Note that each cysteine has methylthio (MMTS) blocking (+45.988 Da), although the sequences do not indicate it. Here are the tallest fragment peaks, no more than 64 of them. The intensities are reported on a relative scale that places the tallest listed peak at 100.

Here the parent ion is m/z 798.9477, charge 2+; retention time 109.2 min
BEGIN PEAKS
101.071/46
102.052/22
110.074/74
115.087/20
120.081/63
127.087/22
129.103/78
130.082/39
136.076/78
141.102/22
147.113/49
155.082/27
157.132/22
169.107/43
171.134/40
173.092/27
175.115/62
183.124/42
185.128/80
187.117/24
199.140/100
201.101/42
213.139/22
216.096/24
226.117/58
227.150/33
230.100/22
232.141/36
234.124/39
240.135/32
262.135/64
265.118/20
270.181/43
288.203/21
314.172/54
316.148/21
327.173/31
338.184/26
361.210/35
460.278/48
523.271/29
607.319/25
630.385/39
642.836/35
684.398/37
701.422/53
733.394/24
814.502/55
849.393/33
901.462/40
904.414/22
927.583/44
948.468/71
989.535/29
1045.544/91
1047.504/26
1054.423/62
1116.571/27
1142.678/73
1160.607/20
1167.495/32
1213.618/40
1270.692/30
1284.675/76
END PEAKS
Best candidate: TAGPQSQLLAGIVVDK [high, 99%]
Modified residues: none
Chemical formula: C70H121N19O23
Precursor error: -4.6 ppm
Share of listed intensity explained: 31%
Backbone bonds with an ion: 11 of 15
Neutral mass: 1595.881 Da
Stretches of unproven order: T1-A2, P4-Q5, S6-Q7, G11-I12
Annotation:
147.113,y1 +K
262.135,y2 +D
361.210,y3 +V
460.278,y4 +V
630.385,y6 +GI
701.422,y7 +A
814.502,y8 +L
927.583,y9 +L
1142.678,y11 +SQ
684.398,y13 2+ +PQ
173.092,b2 +TA
129.103,y1-H2O
155.082,b2-H2O
226.117,int. AGP
270.181,int. GIV
314.172,int. VVD
101.071,imm(Q)

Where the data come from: This one is from Gallus gallus. The peptides result from digestion with trypsin. These spectra were measured on Q Exactive.